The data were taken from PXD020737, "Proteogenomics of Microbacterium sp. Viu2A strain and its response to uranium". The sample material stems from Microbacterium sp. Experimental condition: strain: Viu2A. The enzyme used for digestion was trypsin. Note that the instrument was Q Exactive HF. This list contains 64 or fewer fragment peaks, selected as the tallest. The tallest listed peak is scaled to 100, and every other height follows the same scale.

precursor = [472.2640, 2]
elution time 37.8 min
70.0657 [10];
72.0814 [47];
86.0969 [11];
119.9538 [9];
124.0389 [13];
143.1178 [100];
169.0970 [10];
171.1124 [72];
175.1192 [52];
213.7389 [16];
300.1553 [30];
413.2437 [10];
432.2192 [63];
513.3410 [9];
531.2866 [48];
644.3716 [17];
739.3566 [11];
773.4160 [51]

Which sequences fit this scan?
AVELVGAER 99%

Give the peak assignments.
72.0814 is immonium V | 86.0969 is immonium L/I | 143.1178 is a2 | 171.1124 is b2 | 175.1192 is y1 | 300.1553 is b3 | 413.2437 is b4 | 432.2192 is y4 | 531.2866 is y5 | 644.3716 is y6 | 773.4160 is y7

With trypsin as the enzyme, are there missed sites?
None.

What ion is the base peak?
It is a2 at m/z 143.1178: the first 2 residues (AV), charge 1+, minus CO.

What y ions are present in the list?
y1, y4, y5, y6 and y7.

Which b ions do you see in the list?
b2, b3 and b4.